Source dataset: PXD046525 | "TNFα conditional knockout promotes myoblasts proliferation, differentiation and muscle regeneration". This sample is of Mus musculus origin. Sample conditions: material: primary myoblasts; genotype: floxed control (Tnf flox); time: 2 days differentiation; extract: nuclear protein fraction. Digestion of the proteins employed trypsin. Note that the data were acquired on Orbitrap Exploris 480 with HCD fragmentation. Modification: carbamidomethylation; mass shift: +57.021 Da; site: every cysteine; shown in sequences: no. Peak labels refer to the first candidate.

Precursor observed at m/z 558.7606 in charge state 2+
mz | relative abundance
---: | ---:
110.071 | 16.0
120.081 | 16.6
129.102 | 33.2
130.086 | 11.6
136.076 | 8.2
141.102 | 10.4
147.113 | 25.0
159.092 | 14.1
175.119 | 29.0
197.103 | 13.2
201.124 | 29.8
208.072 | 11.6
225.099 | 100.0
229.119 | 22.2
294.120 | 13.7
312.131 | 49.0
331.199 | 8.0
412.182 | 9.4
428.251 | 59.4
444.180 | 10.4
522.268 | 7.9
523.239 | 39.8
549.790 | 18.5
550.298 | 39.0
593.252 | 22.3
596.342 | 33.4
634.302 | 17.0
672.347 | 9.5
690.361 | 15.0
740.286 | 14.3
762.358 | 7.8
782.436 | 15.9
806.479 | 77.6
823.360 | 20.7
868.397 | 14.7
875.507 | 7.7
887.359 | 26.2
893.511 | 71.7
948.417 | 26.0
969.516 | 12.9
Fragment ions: 175.12 y1; 762.36 y6; 948.42 y8; 523.24 y9++; 141.10 a2; 159.09 imm W
Peptide matches:
- APGEQDWASR (good)
Modified residues: none
Elemental formula: C47H69N15O17
Cleavages seen: 4 of 9
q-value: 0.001
Taxon: Mus musculus
Neutral mass: 1115.507 Da